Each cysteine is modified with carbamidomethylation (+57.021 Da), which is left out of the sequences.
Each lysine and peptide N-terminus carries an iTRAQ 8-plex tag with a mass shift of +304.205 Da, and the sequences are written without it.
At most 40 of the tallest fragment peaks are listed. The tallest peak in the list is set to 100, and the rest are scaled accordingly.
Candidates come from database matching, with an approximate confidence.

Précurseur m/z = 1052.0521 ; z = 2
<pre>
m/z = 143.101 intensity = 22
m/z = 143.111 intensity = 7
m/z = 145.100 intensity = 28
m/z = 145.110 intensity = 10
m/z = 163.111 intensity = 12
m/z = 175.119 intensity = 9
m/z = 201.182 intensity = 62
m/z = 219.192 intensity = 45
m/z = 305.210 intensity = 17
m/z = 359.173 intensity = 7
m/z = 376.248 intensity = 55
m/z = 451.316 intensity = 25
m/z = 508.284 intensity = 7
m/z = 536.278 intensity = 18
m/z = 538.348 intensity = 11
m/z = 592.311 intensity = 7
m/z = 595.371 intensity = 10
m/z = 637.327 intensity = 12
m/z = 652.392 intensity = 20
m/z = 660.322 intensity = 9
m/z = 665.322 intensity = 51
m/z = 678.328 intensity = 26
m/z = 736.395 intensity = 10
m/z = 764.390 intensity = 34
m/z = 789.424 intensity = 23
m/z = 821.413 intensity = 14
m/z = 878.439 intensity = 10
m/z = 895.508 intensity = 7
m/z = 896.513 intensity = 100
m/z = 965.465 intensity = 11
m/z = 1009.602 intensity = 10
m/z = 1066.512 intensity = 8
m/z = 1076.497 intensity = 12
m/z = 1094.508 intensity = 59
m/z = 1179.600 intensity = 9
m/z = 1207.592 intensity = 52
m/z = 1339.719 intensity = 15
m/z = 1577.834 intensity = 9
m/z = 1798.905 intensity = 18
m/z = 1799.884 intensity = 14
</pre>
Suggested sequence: ACEVGGSEIPFGGSK
Confidence in the match: near certain, 99%
Theoretical neutral mass: 2102.0928 Da
Cleavages seen: 13 of 14
Protein: SMB domain-containing protein (C7M84_007114, A0A3R7STI2)
Measured neutral mass: 2102.090 Da
Order not fixed by the main ion series: P10-F11
Assignments: 451.316 [y1] | 538.348 [y2] | 595.371 [y3] | 652.392 [y4] | 896.513 [y6] | 1009.602 [y7] | 1339.719 [y11] | 376.248 [b1] | 536.278 [b2] | 665.322 [b3] | 764.390 [b4] | 821.413 [b5] | 878.439 [b6] | 965.465 [b7] | 1094.508 [b8] | 1207.592 [b9] | 1076.497 [b8-H2O] | 508.284 [a2] | 637.327 [a3] | 736.395 [a4] | 1066.512 [a8] | 1179.600 [a9] | 359.173 [PFGG internal] | 305.210 [whole tag]

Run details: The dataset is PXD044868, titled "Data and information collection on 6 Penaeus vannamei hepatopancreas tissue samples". The biological source of the sample is Penaeus vannamei. Experimental condition: material: hepatopancreas; treatment: white spot syndrome virus infection; time: 12 h post infection. The proteins underwent trypsin digestion. These spectra were measured on Q Exactive HF.